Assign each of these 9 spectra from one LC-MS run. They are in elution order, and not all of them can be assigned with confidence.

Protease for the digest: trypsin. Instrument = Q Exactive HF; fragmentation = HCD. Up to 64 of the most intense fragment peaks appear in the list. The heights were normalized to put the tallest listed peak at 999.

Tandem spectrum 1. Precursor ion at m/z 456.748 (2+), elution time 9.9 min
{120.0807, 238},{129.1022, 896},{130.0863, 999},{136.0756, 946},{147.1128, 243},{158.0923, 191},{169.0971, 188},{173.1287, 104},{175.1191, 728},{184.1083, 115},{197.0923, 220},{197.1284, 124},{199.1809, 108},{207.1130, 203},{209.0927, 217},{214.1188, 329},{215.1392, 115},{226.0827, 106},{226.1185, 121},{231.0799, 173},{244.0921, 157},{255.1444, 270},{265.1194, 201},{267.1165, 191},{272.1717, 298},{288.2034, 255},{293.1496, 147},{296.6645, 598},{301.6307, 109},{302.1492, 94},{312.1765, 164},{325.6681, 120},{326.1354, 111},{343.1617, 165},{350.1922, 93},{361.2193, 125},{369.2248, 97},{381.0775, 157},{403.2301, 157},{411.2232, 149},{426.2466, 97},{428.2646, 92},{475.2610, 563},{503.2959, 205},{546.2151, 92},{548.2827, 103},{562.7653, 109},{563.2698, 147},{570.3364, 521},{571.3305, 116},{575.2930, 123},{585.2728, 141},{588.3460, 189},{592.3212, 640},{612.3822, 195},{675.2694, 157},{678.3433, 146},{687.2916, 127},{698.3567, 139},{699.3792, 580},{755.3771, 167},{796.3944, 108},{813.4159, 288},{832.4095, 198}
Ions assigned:
y1 +R	175.1191
y2 +P	272.1717
y5 +LGQ	570.3364
y6 +E	699.3792
y6²⁺	350.1922
y7 +N	813.4159
b2 +VN	214.1188
b3 +E	343.1617
y1-NH3	158.0923
y2-NH3	255.1444
y7-NH3	796.3944
b2-NH3	197.0923
b3-NH3	326.1354
Peptide: VNELGQPR, probability 80%

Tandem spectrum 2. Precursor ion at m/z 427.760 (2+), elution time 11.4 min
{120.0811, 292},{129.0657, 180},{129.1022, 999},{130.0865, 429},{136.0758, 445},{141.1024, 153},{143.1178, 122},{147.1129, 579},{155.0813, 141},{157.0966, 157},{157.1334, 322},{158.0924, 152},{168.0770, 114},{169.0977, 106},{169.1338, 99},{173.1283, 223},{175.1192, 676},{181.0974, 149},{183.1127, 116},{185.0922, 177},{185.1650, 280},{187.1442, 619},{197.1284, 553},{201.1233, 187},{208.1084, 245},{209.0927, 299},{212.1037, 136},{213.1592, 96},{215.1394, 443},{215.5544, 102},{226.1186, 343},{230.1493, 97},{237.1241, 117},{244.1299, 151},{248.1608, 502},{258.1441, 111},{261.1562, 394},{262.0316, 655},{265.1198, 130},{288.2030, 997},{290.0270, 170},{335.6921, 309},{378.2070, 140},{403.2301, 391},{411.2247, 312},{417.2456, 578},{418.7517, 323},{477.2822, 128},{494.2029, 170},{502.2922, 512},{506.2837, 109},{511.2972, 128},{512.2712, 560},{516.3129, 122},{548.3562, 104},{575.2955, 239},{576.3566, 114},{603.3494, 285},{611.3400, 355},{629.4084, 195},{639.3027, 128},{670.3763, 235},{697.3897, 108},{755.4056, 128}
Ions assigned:
y1 +K	147.1129
y2 +N	261.1562
y4 +GV	417.2456
y5 +V	516.3129
b2 +QP	226.1186
y1-H2O	129.1022
y1-NH3	130.0865
y2-NH3	244.1299
b2-H2O	208.1084
b2-NH3	209.0927
b5-H2O	477.2822
b6-H2O	576.3566
parent-H2O²⁺	418.7517
Peptide: QPLVGVNK, probability 90%

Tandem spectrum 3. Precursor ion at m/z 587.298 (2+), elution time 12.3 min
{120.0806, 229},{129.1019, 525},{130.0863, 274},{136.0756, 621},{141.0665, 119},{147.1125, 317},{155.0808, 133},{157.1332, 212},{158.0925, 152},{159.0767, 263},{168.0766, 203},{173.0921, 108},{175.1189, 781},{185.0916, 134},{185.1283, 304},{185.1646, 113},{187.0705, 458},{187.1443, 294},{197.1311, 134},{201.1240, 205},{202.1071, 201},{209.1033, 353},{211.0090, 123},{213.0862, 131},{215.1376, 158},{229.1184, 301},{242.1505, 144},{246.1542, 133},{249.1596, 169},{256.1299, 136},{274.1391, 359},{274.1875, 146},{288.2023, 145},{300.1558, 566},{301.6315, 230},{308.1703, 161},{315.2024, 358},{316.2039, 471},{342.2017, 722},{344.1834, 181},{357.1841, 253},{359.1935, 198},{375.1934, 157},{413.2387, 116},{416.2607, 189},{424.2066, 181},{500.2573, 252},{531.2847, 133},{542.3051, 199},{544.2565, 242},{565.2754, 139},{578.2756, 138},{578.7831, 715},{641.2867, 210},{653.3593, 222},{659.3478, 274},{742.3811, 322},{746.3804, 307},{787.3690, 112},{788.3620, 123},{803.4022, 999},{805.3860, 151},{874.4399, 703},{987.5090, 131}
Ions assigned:
y1 +R	175.1189
y6	659.3478
y7 +S	746.3804
y8 +G	803.4022
y9 +A	874.4399
b2 +GE	187.0705
b3 +L	300.1558
y1-NH3	158.0925
y3-H2O	357.1841
a2	159.0767
parent-NH3²⁺	578.7831
internal-LAG	242.1505
Peptide: GELAGSGLNAER, probability 98%

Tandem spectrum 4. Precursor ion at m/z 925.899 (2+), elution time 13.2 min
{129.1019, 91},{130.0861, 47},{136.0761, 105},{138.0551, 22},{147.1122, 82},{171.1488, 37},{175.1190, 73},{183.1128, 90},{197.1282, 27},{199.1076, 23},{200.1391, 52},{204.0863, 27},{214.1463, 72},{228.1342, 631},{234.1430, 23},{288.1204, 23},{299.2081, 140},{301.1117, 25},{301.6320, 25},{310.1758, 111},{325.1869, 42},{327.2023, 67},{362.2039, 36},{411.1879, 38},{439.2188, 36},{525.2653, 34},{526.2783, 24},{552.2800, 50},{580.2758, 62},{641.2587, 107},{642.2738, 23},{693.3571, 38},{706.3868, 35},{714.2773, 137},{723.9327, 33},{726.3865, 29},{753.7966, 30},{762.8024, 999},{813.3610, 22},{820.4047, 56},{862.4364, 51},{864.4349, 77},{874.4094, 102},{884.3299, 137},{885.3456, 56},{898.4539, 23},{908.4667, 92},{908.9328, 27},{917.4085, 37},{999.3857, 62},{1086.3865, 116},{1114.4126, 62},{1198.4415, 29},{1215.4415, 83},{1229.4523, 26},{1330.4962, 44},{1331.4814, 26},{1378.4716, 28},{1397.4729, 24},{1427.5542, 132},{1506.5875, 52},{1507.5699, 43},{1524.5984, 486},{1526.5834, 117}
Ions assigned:
y1 +K	147.1122
y2 +Y	310.1758
y3 +E	439.2188
y8	999.3857
y9 +D	1114.4126
y10 +D	1229.4523
y11 +T	1330.4962
y12 +P	1427.5542
y12²⁺	714.2773
y13 +P	1524.5984
y13²⁺	762.8024
b3 +AGV	228.1342
b4 +V	327.2023
y1-H2O	129.1019
y1-NH3	130.0861
y13-H2O	1506.5875
y13-NH3	1507.5699
y13-H2O²⁺	753.7966
a3	200.1391
a4	299.2081
internal-VP	197.1282
internal-PT	199.1076
internal-PPTD	411.1879
Y immonium	136.0761
Peptide: AGVVPPTDDDQDSDEYK, probability 99%

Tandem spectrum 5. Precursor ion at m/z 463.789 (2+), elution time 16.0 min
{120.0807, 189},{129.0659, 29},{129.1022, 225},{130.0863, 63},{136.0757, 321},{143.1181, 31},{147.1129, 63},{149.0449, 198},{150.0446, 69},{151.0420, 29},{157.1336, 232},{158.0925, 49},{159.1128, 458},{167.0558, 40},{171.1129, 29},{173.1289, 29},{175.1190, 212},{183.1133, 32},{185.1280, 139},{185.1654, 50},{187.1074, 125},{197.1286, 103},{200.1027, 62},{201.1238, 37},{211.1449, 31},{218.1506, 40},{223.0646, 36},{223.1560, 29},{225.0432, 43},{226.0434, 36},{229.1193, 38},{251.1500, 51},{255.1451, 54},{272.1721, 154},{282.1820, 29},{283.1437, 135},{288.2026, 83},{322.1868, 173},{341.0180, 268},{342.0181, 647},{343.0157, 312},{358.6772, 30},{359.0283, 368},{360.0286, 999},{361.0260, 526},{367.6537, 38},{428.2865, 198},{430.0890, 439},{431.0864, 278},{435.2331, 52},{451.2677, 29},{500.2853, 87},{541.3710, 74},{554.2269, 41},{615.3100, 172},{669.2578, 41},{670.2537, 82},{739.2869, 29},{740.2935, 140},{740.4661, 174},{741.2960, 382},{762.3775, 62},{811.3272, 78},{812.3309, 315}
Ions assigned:
y1 +K	147.1129
y2 +A	218.1506
y4 +PL	428.2865
y5 +L	541.3710
y7 +AQ	740.4661
b2 +SV	187.1074
y1-H2O	129.1022
y1-NH3	130.0863
y2-NH3	201.1238
a2	159.1128
Peptide: SVAQLPLAK, probability 80%

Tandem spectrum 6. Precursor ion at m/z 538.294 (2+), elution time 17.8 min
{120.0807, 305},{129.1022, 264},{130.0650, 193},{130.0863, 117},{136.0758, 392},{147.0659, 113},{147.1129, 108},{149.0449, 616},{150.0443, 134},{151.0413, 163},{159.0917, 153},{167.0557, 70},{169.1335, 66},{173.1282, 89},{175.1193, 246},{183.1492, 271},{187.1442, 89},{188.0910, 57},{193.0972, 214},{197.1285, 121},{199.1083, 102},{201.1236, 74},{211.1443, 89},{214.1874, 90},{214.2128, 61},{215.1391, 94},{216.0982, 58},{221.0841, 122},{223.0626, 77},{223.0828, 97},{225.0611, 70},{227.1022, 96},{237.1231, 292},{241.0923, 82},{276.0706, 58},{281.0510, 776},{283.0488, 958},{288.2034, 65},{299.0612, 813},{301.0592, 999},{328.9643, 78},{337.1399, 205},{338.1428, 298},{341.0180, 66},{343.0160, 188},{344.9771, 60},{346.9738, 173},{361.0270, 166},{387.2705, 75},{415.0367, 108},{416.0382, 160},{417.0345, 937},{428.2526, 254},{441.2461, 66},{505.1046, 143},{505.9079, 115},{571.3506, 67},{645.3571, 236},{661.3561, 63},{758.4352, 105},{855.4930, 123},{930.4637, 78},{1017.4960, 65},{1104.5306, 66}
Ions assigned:
y1 +K	147.1129
y6	645.3571
y7 +I	758.4352
y8 +P	855.4930
y8²⁺	428.2526
y1-H2O	129.1022
y1-NH3	130.0863
a2	193.0972
Y immonium	136.0758
Peptide: GYPIEQLAGK, probability 80%

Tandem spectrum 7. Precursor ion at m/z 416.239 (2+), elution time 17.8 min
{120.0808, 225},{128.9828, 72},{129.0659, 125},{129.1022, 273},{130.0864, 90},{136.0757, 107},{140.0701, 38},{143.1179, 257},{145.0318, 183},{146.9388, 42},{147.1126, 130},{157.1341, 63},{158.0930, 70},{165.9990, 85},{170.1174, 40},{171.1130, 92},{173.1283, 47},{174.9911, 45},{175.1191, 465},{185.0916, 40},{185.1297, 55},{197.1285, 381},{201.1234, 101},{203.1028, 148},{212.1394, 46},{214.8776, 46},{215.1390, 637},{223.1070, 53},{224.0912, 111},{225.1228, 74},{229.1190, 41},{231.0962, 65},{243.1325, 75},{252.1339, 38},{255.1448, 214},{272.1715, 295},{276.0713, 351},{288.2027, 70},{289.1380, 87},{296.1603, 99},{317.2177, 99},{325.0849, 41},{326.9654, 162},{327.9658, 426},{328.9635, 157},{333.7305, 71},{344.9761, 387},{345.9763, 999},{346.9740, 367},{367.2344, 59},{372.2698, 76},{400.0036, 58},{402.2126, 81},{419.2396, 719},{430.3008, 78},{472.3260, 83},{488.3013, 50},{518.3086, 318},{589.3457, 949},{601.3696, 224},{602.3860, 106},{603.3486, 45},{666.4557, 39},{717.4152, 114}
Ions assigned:
y1 +R	175.1191
y2 +P	272.1715
y3 +F	419.2396
y4 +V	518.3086
y5 +A	589.3457
b2 +EI	243.1325
y1-NH3	158.0930
y2-NH3	255.1448
y3-NH3	402.2126
b2-H2O	225.1228
b3-H2O	296.1603
a2	215.1390
F immonium	120.0808
Peptide: EIAVFPR, probability 90%

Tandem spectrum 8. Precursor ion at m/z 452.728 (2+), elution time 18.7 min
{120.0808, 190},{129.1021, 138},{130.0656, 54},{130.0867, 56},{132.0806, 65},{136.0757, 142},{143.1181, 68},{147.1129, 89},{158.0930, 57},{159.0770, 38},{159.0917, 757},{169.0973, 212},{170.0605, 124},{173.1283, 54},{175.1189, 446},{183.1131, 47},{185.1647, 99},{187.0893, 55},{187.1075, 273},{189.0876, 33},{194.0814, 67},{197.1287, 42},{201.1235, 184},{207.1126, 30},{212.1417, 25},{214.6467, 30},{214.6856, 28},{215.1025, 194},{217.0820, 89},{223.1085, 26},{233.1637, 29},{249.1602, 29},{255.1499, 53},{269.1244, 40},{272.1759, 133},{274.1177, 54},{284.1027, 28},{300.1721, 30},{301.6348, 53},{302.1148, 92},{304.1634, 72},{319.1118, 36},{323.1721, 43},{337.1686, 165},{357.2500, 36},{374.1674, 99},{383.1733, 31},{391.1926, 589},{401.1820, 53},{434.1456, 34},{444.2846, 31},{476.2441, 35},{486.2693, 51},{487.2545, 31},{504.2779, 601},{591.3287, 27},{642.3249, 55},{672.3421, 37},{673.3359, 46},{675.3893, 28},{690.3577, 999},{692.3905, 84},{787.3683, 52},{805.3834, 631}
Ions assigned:
y1 +R	175.1189
y2 +E	304.1634
y3 +S	391.1926
y4 +L	504.2779
y5 +W	690.3577
y6 +D	805.3834
b2 +VD	215.1025
b3 +W	401.1820
y1-NH3	158.0930
y3-NH3	374.1674
y4-H2O	486.2693
y4-NH3	487.2545
y5-H2O	672.3421
y5-NH3	673.3359
y5-NH3²⁺	337.1686
y6-H2O	787.3683
b3-H2O	383.1733
a2	187.1075
internal-LS-CO	173.1283
internal-LS-H2O	183.1131
internal-SE-CO	189.0876
internal-LS	201.1235
internal-SE	217.0820
internal-WL-CO	272.1759
internal-DW-CO	274.1177
internal-WL	300.1721
internal-DW	302.1148
W immonium	159.0917
Peptide: VDWLSER, probability 98%

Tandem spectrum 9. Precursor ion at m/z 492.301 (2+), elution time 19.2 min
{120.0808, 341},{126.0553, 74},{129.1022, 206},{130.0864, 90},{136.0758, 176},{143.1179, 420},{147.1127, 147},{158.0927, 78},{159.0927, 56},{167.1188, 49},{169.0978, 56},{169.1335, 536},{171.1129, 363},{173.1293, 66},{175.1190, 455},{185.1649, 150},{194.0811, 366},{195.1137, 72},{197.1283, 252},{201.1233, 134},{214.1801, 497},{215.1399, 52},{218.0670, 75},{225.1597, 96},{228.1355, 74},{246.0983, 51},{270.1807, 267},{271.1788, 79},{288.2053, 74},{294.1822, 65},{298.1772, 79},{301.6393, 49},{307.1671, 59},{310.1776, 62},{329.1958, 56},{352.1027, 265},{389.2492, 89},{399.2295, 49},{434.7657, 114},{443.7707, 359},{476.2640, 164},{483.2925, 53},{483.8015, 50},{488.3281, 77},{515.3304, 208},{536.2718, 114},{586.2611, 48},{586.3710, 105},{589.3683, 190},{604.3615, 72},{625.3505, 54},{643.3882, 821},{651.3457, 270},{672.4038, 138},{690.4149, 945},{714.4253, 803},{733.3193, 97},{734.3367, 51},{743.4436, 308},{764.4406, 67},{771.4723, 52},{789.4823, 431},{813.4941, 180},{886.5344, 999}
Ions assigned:
y1 +R	175.1190
y2 +L	288.2053
y5 +GGL	515.3304
y7 +AG	643.3882
y8 +A	714.4253
y9 +V	813.4941
b2 +GL	171.1129
b3 +V	270.1807
y1-NH3	158.0927
y2-NH3	271.1788
a2	143.1179
internal-GGL	228.1355
Peptide: GLVAAGGGLLR, probability 85%